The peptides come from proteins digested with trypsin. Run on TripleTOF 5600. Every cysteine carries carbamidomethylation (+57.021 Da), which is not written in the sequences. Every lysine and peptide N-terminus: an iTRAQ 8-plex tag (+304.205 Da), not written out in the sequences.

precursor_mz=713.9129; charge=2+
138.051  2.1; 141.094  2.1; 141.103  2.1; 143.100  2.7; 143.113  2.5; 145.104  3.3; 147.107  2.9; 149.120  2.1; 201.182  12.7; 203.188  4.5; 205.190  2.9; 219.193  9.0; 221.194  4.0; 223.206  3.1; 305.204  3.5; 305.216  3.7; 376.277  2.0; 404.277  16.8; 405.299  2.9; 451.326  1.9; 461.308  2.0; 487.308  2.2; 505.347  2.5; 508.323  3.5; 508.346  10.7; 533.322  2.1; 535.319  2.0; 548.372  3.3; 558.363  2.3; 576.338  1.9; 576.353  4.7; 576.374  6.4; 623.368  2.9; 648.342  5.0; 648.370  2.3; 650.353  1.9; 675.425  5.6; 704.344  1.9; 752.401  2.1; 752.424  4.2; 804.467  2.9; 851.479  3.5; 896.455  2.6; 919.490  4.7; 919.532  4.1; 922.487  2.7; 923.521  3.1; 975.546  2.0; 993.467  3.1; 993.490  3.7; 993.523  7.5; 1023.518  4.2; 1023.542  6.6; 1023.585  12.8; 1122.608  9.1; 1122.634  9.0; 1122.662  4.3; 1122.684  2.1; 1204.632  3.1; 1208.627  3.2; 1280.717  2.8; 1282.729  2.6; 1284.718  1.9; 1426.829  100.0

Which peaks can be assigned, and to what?
precursor (1426.829), b1 (404.277), y2 (508.346), y7 (1023.542), b3 (576.374), b4 (675.425), b6 (919.490), y5 (851.479), a3 (548.372), y3 (623.368), b5 (804.467), b3-H2O (558.363), b2-H2O (487.308), y4 (752.401), a1 (376.277), y1 (451.326)

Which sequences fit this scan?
{"VTAVEDGK": "98%"}

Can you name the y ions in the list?
y1, y2, y3, y4, y5 and y7.

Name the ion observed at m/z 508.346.
The ion y2 gives the peak at m/z 508.346; it corresponds to the last 2 residues (GK), charge 1+.

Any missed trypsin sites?
None.

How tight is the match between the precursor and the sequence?
We calculate m/z 713.9217, so the error is -12.3 ppm.